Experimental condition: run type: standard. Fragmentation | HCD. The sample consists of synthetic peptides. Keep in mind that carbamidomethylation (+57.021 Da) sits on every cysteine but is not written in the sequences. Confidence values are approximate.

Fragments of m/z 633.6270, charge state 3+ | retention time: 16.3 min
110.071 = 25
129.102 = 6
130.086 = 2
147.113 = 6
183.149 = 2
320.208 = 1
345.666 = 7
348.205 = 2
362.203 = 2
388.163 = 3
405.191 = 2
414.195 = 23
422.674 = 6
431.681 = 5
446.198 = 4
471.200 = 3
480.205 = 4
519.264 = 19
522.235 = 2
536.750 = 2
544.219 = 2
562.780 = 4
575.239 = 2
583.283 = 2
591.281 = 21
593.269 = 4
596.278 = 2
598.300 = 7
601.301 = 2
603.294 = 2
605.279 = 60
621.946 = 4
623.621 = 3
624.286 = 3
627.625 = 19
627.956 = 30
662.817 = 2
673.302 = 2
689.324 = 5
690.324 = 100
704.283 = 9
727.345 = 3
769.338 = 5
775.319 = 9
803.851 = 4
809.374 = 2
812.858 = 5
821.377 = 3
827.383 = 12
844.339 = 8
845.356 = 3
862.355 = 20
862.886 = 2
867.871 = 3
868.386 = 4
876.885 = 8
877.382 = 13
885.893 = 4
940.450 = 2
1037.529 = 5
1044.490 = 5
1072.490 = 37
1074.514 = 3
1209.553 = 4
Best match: SRSDEEASPLHPACSQK
Conf.: secure
Mass error: +0.2 ppm | Bond coverage: 13 of 16 | Measured neutral mass: 1897.859 Da | Residues the ladder does not order: S1-D4
Marked peaks:
- 147.113: y1 +K
- 362.203: y3 +SQ
- 522.235: y4 +C
- 593.269: y5 +A
- 690.324: y6 +P
- 345.666: y6²⁺
- 827.383: y7 +H
- 414.195: y7²⁺
- 1037.529: y9 +PL
- 519.264: y9²⁺
- 562.780: y10²⁺ +S
- 598.300: y11²⁺ +A
- 662.817: y12²⁺ +E
- 727.345: y13²⁺ +E
- 446.198: b4
- 575.239: b5 +E
- 704.283: b6 +E
- 775.319: b7 +A
- 388.163: b7²⁺
- 862.355: b8 +S
- 431.681: b8²⁺
- 480.205: b9²⁺ +P
- 1072.490: b10 +L
- 536.750: b10²⁺
- 1209.553: b11 +H
- 605.279: b11²⁺
- 689.324: b13²⁺ +PA
- 769.338: b14²⁺ +C
- 812.858: b15²⁺ +S
- 876.885: b16²⁺ +Q
- 129.102: y1-H2O
- 130.086: y1-NH3
- 673.302: y6-NH3
- 809.374: y7-H2O
- 405.191: y7-H2O²⁺
- 844.339: b8-H2O
- 422.674: b8-H2O²⁺
- 471.200: b9-H2O²⁺
- 596.278: b11-H2O²⁺
- 803.851: b15-H2O²⁺
- 867.871: b16-H2O²⁺
- 1044.490: a10
- 627.625: precursor-H2O³⁺
- 627.956: precursor-NH3³⁺
- 348.205: internal PLH
- 544.219: internal PACSQ
- 110.071: H immonium
- 877.382: b16²⁺ 13C